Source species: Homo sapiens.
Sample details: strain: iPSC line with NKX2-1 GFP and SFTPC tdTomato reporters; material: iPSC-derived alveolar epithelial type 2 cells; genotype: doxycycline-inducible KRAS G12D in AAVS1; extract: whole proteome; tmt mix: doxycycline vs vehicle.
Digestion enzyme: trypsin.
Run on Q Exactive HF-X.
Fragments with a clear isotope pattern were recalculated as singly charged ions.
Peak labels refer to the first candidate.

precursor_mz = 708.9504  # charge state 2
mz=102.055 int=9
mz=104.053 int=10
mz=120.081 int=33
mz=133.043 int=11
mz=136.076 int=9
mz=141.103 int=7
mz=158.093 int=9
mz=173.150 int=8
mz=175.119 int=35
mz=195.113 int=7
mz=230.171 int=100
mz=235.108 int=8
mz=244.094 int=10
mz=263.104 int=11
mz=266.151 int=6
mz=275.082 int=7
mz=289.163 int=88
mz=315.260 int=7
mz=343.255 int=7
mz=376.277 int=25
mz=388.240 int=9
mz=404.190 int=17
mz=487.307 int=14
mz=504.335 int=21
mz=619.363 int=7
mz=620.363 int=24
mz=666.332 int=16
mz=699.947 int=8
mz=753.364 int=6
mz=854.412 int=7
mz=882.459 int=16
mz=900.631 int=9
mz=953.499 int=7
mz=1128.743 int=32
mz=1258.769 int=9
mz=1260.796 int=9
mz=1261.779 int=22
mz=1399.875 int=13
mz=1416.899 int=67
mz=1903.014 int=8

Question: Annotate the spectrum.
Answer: 158.093 [y1-NH3]; 175.119 [y1]; 230.171 [tag ion]; 289.163 [y3]; 315.260 [a1]; 343.255 [b1]; 404.190 [y4]; 699.947 [prec-H2O^2+]; 900.631 [b4]; 1128.743 [b6]; 1416.899 [prec]

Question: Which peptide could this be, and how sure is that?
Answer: {"[TMT6plex]-LSLK[TMT6plex]LN[Deamidated]GGR": "firm, 99%"}

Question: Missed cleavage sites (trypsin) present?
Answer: The enzyme failed to cut after K4, giving a count of 1.